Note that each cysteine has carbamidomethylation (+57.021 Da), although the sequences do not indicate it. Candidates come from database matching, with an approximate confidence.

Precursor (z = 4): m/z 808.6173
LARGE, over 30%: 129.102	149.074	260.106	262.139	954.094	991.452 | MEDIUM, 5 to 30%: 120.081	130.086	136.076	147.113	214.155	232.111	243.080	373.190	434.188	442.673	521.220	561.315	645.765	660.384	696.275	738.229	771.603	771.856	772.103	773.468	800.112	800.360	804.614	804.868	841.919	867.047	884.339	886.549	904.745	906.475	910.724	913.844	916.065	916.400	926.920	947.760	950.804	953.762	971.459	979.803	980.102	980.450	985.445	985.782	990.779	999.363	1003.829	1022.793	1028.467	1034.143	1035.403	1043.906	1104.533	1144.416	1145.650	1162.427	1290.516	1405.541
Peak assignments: 147.11 is y(1) +K | 262.14 is y(2) +D | 434.19 is y(4) +GD | 521.22 is y(5) +S | 884.34 is y(8) +ED[Dehydrated]H | 442.67 is y(8)++ | 999.36 is y(9) +D | 1162.43 is y(10) +Y | 1290.52 is y(11) +K | 645.77 is y(11)++ | 1405.54 is y(12) +D | 913.84 is y(15)++ +CNF | 1043.91 is y(17)++ +PY | 696.28 is y(17)+++ | 916.07 is y(22)+++ | 953.76 is y(23)+++ +L | 991.45 is y(24)+++ +I | 1034.14 is y(25)+++ +Q | 260.11 is b(2) +MQ | 373.19 is b(3) +I | 1145.65 is b(9) | 990.78 is b(24)+++ | 129.10 is y(1)-H2O | 130.09 is y(1)-NH3 | 1144.42 is y(10)-H2O | 1035.40 is y(17)-NH3++ | 243.08 is b(2)-NH3 | 232.11 is a(2) | 561.32 is int(ERFK) | 120.08 is imm F | 136.08 is imm Y | 916.40 is y(22)+++ M+1 | 954.09 is y(23)+++ M+1
Candidate: MQILVERFKPYCNFDKYDED[Dehydrated]HSGDDK
Probability: 50%
Could also be: MQILVERFKPYCNFDKYDE[Dehydrated]DHSGDDK, 30%
The fragments leave the site open.
Precursor neutral mass: 3230.440 Da

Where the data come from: Enzyme: trypsin. The measurements used Orbitrap Exploris 480 as the mass spectrometer and HCD for fragmentation.